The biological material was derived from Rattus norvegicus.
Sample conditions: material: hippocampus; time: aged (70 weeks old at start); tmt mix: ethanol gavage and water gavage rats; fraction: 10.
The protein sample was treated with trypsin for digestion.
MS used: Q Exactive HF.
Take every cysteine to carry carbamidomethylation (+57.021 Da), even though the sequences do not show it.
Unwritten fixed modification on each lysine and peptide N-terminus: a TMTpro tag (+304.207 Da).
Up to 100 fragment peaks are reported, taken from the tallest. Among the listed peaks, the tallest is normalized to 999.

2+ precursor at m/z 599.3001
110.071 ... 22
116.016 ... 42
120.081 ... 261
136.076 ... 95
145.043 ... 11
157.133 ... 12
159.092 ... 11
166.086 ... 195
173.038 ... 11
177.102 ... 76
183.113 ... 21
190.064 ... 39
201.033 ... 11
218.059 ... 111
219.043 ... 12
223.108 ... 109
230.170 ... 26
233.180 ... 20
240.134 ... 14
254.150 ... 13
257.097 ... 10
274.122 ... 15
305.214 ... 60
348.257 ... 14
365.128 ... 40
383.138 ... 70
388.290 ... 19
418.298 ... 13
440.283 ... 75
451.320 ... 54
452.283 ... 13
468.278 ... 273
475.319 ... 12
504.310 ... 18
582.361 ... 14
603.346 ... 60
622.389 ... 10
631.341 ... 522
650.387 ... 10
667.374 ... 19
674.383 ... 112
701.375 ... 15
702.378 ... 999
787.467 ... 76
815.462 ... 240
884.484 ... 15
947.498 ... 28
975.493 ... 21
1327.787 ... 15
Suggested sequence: YYALCGF [secure, 99%]
Modifications: only the fixed ones; Chemical formula: C51[13C]7H81N9[15N]2O14S; Monoisotopic mass: 1196.5861 Da; Precursor error: -0.4 ppm; Matched intensity: 86%; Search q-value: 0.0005; Source protein: Solute carrier family 25 member 3 (Slc25a3, P16036); Species: Rattus norvegicus; Neutral mass: 1196.586 Da; Termini: one end was not made by the enzyme
Matched peaks: 120.081 (Imm-F), 136.076 (Imm-Y), 166.086 (y1), 190.064 (int(CG-CO)), 218.059 (int(CG)), 223.108 (y2), 274.122 (int(LC)), 305.214 (intact tag), 365.128 (y3-H2O), 383.138 (y3), 440.283 (a1), 468.278 (b1), 603.346 (a2), 631.341 (b2), 674.383 (a3), 702.378 (b3), 787.467 (a4), 815.462 (b4), 947.498 (a5), 975.493 (b5)